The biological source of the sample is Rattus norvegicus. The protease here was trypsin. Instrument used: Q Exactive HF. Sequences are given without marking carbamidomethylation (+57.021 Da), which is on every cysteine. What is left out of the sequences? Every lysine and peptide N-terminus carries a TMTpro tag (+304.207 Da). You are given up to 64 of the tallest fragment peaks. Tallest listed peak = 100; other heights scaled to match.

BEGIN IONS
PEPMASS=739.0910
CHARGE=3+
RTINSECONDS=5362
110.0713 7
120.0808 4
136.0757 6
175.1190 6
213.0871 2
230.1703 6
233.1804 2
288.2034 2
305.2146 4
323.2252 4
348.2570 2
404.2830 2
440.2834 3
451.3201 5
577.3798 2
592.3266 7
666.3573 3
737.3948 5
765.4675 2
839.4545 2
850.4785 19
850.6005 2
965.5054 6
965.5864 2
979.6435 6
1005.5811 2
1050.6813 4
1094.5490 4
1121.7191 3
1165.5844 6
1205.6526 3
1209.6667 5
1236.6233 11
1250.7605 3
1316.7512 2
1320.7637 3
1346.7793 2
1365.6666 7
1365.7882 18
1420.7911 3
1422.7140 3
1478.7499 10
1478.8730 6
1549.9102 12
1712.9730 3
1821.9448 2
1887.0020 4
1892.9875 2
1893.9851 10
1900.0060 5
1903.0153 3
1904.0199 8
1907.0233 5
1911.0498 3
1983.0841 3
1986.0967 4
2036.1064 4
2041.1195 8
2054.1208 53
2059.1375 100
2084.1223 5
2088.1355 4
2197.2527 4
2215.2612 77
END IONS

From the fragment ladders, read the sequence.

The neutral mass of the precursor (m/z 739.0910, 3+) is 2214.251 Da.

y-ion ladder, read starting at the C-terminus, from H2O plus a proton (19.018):
y1 175.1190: +156.1012 = R
y? 666.3573: +491.2383 = a gap that this step does not resolve
y? 737.3948: +71.0375 = A
y? 850.4785: +113.0837 = L/I
y? 965.5054: +115.0269 = D
y? 1094.5490: +129.0436 = E
y? 1165.5844: +71.0354 = A
y? 1236.6233: +71.0389 = A
y? 1365.6666: +129.0433 = E
y? 1478.7499: +113.0833 = L/I
Whole peptide (MH+) minus the last y ion: 736.51 = K(+304.21) with the terminal +304.21

b series | from N-terminus | start H+ (1.007):
b2 850.6005: +849.5932 = a gap, perhaps K(+304.21) + L/I, after taking off the terminal +304.21
b3 979.6435: +129.0430 = E
b4 1050.6813: +71.0378 = A
b5 1121.7191: +71.0378 = A
b6 1250.7605: +129.0414 = E
b7 1365.7882: +115.0277 = D
b8 1478.8730: +113.0848 = L/I
b9 1549.9102: +71.0372 = A
b10 1712.9730: +163.0628 = Y

Given the precursor mass, the b ion at 1712.9730 and the y ion at 175.1190 break bonds that are 328.17 apart: a gap that this step does not resolve

Putting the steps together: KLEAAEDLAY[328.17 Da]R. This is not a full sequence. I and L are not distinguished.

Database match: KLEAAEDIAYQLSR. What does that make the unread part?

The gap of 328.17 is QLS, calculated 328.175.
Peptide mass: 2214.251 Da (calculated).

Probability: 99%
Annotated peaks: 175.1190 = y1; 666.3573 = y5; 737.3948 = y6; 850.4785 = y7; 965.5054 = y8; 1094.5490 = y9; 1165.5844 = y10; 1236.6233 = y11; 1365.6666 = y12; 1478.7499 = y13; 850.6005 = b2; 979.6435 = b3; 1050.6813 = b4; 1121.7191 = b5; 1250.7605 = b6; 1365.7882 = b7; 1478.8730 = b8; 1549.9102 = b9; 1712.9730 = b10; 2215.2612 = precursor; 136.0757 = Imm-Y; 305.2146 = tag ion